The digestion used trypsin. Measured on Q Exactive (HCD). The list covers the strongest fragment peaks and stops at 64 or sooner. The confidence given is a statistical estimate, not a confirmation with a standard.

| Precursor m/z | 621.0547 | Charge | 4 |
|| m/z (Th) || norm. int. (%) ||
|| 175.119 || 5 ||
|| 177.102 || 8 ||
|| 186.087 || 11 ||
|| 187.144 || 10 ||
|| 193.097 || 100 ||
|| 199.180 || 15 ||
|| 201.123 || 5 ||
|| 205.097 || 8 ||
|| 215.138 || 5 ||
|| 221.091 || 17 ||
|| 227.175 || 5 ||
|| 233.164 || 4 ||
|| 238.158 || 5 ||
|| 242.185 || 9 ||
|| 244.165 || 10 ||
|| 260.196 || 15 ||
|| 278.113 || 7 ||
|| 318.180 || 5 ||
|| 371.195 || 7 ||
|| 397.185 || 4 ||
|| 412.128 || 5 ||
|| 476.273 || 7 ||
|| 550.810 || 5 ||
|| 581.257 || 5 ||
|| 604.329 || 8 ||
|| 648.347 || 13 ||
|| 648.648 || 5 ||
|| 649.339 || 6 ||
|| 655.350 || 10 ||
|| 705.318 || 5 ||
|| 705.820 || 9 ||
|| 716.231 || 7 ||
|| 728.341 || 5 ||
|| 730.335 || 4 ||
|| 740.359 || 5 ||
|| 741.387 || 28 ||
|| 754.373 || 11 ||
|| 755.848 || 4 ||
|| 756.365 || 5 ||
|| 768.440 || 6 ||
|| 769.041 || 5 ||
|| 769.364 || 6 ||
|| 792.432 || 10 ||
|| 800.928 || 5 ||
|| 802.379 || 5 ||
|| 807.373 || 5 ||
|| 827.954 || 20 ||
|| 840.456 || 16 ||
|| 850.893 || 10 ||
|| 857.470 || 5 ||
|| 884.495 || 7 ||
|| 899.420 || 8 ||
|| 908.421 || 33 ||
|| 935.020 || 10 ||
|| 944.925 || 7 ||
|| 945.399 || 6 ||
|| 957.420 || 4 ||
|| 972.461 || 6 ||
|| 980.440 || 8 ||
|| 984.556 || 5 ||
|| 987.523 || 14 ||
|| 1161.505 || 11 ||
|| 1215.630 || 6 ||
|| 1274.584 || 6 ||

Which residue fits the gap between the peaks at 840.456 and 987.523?
The match is phenylalanine (F): gap 147.067, residue mass 147.068.

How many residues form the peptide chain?
Residue count: 22.

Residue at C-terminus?
Lysine, i.e. K.

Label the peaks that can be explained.
- 260.196: y2
- 476.273: y4
- 604.329: y5
- 741.387: y6
- 371.195: y6^2
- 840.456: y7
- 987.523: y8
- 550.810: y9^2
- 1215.630: y10
- 802.379: y14^2
- 908.421: y16^2
- 972.461: y17^2
- 648.648: y17^3
- 754.373: y20^3
- 221.091: b2
- 278.113: b3
- 242.185: y2-H2O
- 850.893: y15-H2O^2
- 899.420: y16-H2O^2
- 648.347: b6-H2O
- 649.339: b6-NH3
- 193.097: a2
- 177.102: GF-CO internal
- 205.097: GF internal
- 318.180: GFI internal

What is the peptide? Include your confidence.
{"GYGFIKPDDGSEDLFVHQSEIK": 0.99}